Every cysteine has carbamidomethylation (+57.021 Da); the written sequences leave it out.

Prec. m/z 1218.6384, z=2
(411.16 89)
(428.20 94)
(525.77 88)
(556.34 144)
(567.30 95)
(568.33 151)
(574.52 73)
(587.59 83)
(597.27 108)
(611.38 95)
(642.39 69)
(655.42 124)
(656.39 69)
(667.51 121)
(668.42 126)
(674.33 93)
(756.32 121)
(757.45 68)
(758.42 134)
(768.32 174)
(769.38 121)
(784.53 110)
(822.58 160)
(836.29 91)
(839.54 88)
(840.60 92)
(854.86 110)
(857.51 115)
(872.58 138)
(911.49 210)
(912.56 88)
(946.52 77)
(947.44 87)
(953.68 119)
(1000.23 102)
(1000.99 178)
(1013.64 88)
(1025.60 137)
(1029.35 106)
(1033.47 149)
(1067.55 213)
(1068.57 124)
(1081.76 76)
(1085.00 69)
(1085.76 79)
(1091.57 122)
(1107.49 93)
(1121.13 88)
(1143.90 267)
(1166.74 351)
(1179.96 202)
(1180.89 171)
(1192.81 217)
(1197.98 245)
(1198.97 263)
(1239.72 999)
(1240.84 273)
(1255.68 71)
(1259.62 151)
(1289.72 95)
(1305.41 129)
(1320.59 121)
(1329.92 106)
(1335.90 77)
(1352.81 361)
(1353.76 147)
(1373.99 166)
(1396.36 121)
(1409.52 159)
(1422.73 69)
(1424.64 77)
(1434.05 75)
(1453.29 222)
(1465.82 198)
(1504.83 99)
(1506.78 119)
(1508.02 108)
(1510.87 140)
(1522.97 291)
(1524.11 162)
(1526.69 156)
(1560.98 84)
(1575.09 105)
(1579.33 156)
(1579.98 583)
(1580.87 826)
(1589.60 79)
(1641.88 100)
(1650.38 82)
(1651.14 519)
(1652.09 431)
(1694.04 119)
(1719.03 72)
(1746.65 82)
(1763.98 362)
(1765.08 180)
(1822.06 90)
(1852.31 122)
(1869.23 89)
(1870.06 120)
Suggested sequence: ETNTQVIAGGLINTIDEVNEAVK(+8.01)
Posterior probability: 99%
Calculated mass: 2435.2635 Da; Precursor mass error: -0.5 ppm; Backbone bonds with an ion: 11 of 22; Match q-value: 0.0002; Protein match: Glycerol uptake operon antiterminator regulatory protein (glpP, A0A0H3K8F7); Species: Staphylococcus aureus
Peak assignments: 428.20 is b4-H2O+; 556.34 is b5-H2O+; 568.33 is y5+; 574.52 is b5+; 655.42 is b6-H2O+; 667.51 is y6+; 758.42 is a7+; 839.54 is b8-H2O+; 840.60 is b8-NH3+; 857.51 is b8+; 911.49 is y8+; 912.56 is y8+ isotope; 953.68 is b10-H2O+; 1067.55 is b11-NH3+; 1068.57 is b11-NH3+ isotope; 1239.72 is y11+; 1240.84 is y11+ isotope; 1335.90 is y12-NH3+; 1352.81 is y12+; 1353.76 is y12+ isotope; 1465.82 is y13+; 1522.97 is y14+; 1524.11 is y14+ isotope; 1579.98 is y15+; 1651.14 is y16+; 1652.09 is y16+ isotope; 1763.98 is y17+; 1765.08 is y17+ isotope; 1869.23 is b18+; 1870.06 is b18+ isotope

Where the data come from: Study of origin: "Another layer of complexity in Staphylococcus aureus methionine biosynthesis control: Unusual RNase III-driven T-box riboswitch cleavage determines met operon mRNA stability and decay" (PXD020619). Species sampled: Staphylococcus aureus subsp. aureus str. Newman. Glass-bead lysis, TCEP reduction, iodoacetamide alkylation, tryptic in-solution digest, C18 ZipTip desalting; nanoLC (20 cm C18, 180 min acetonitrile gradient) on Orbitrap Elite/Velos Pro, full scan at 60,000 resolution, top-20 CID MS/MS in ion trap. The sample: strain: Newman; material: cells; medium: chemically defined medium without methionine; treatment: methionine addition after methionine deprivation; dose: 10 mM methionine. The protease used was trypsin. Low-resolution MS/MS; allow 0.5 m/z on fragment masses.